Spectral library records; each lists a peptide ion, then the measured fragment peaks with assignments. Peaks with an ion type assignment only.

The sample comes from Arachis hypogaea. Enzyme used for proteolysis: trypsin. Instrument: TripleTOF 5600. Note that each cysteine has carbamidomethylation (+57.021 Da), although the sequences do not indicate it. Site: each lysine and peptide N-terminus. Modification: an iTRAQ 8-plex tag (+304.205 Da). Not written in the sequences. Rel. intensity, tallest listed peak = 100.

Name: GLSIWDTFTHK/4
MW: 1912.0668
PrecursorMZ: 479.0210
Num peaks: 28
110.071 23 immonium H
159.091 68 immonium W
211.121 7 internal TH-CO
217.079 8 internal DT
221.129 11 internal TF-CO
239.114 8 internal TH
249.123 7 internal TF
302.114 15 internal WD
305.205 19 whole tag
345.216 10 y3++
362.234 100 b1
363.244 8 b1 iso1
447.322 25 a2
451.311 56 y1
469.260 5 y5++
475.309 32 b2
534.366 11 a3
544.328 31 b3-H2O
562.338 72 b3
588.374 53 y2
619.806 5 y7++
675.426 8 b4
689.418 15 y3
836.489 7 y4
937.549 8 y5
1052.570 21 y6
1220.629 11 y7-H2O
1238.638 27 y7
Chance of being right: 99%